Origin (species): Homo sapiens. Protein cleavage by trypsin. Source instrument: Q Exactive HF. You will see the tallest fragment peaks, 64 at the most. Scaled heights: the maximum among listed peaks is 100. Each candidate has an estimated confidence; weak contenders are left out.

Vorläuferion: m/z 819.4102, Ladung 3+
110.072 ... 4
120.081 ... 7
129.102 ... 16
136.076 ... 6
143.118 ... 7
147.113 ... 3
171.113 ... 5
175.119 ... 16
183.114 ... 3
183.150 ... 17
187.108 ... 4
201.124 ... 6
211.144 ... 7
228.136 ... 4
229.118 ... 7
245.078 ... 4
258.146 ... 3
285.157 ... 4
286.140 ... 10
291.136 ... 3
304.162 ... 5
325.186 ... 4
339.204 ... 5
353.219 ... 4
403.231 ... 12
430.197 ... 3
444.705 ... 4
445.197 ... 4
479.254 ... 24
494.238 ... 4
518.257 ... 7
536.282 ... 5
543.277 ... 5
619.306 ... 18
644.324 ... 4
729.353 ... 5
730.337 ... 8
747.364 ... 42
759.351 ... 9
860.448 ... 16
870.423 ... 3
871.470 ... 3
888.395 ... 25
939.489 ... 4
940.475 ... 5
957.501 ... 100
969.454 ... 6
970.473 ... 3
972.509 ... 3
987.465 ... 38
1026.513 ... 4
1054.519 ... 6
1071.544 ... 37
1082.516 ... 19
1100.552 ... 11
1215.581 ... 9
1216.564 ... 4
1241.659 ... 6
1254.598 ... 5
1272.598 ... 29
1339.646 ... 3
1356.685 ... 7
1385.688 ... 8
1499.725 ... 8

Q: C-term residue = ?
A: Residue: arginine (R).

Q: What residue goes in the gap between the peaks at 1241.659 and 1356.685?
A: Gap: 115.026 | Match: aspartate (D) | Residue mass: 115.027

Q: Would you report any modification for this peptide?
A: Yes: deamidation on N3.

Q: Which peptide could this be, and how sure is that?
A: KAN(+0.98)DITDEVLDGLNPIQTDVER (confidence 90%)

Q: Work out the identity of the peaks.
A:
957.501  y8
747.364  y6
987.465  b9
1071.544  y9
1272.598  b12
888.395  b8
479.254  y8^2
619.306  y5
183.150  int. PI-28
860.448  y7
175.119  y1
403.231  y3
1100.552  b10
286.140  int. LDG
759.351  b7
1215.581  b11
1499.725  b14
730.337  y6-17
1385.688  b13
229.118  int. DI
211.144  int. PI
518.257  y4
1356.685  y12
143.118  int. GL-28
969.454  b9-18
1241.659  y11
1054.519  y9-17
201.124  int. DI-28
940.475  y8-17
543.277  b5
729.353  y6-18
536.282  y9^2
171.113  int. GL
339.204  int. PIQ
1254.598  b12-18
304.162  y2
325.186  int. LNP
494.238  b9^2
644.324  b6
939.489  y8-18
228.136  int. LN
444.705  b8^2
285.157  int. GLN
245.078  int. DE
445.197  int. N(+0.98)DIT
430.197  b4
1339.646  y12-17
183.114  b2-17

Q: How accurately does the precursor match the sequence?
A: Against the calculated m/z of 819.4099, the error is +0.4 ppm.

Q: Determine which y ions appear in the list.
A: y1, y2, y3, y4, y5, y6, y7, y8, y9, y11 and y12.